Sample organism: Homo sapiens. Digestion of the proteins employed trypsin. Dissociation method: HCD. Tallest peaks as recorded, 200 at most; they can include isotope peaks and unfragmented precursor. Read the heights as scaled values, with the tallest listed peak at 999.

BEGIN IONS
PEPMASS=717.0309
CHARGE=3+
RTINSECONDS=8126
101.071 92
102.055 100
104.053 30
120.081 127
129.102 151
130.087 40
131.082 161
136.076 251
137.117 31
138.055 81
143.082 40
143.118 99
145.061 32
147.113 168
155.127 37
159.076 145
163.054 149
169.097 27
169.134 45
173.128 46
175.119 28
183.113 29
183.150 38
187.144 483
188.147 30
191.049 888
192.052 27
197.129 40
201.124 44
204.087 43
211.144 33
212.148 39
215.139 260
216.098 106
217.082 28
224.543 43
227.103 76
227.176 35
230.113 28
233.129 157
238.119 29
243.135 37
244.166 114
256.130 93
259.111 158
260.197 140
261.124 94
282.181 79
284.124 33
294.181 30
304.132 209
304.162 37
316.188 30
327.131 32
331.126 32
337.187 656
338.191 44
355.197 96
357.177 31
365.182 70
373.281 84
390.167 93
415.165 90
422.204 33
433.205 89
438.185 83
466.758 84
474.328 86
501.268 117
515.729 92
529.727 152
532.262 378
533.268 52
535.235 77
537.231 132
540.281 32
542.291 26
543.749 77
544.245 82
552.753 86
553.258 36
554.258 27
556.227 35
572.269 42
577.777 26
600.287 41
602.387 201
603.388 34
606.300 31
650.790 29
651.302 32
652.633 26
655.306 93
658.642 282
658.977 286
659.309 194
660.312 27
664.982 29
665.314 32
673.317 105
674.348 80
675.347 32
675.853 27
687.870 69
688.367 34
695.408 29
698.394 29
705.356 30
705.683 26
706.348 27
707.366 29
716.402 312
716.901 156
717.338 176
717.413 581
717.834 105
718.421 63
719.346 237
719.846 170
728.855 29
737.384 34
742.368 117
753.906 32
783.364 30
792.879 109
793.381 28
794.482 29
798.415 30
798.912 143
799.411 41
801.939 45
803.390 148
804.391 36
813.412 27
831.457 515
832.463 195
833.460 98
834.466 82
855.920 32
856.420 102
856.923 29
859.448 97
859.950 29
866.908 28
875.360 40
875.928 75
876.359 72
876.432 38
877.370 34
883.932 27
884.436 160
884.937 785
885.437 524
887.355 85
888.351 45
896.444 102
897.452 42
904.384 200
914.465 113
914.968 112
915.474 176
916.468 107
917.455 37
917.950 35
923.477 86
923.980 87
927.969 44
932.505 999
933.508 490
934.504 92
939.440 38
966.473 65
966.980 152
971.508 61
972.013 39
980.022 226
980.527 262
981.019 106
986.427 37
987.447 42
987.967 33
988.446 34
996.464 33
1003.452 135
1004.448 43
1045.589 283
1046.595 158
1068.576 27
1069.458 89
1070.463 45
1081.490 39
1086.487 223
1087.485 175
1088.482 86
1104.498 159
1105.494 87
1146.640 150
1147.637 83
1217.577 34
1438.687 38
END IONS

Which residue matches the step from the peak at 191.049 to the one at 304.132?
The distance between the peaks is 113.083, which fits the residue mass of leucine or isoleucine (L/I), 113.084.

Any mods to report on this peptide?
The answer is yes: carbamylation on the N-terminus and oxidation on M1.

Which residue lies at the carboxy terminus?
K, that is, lysine.

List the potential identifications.
(+43.01)-M(+15.99)IQDGKGDVTITNDGATILK
Estimated confidence: 99%
Lower-ranked matches: none

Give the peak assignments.
ion	m/z
y1+	147.113
y2+	260.197
y3+	373.281
y3++	187.144
y4+	474.328
y6+	602.387
y8+	831.457
y9+	932.505
y9++	466.758
y10+	1045.589
y11+	1146.640
y16++	801.939
y17++	859.448
y18++	923.477
y19++	980.022
b1+	191.049
b2+	304.132
b8+	904.384
b9+	1003.452
b10+	1104.498
b10++	552.753
b11+	1217.577
y1-H2O+	129.102
y1-NH3+	130.087
y9-NH3+	915.474
y19-NH3++	971.508
b3-NH3+	415.165
b8-NH3+	887.355
b9-NH3+	986.427
b10-H2O+	1086.487
b10-H2O++	543.749
b10-NH3++	544.245
b11-H2O++	600.287
b12-NH3++	651.302
a1+	163.054
VT-CO internal	173.128
VT-H2O internal	183.113
TI-H2O internal	197.129
VT internal	201.124
TI internal	215.139
TN internal	216.098
IL internal	227.176
GAT internal	230.113
TIT internal	316.188
TND internal	331.126
IQD internal	357.177
imm(Q)	101.071
imm(M)	104.053
b1+ isotope	192.052
b10++ isotope	553.258
y6+ isotope	603.388
y8+ isotope	832.463
y8+ 2nd isotope	833.460
y8+ 3rd isotope	834.466
y17++ isotope	859.950
b8-NH3+ isotope	888.351
y18++ isotope	923.980
y9+ isotope	933.508
y9+ 2nd isotope	934.504
y19-NH3++ isotope	972.013
y19++ isotope	980.527
b9+ isotope	1004.448
y10+ isotope	1046.595
b10-H2O+ isotope	1087.485
b10-H2O+ 2nd isotope	1088.482
b10+ isotope	1105.494
y11+ isotope	1147.637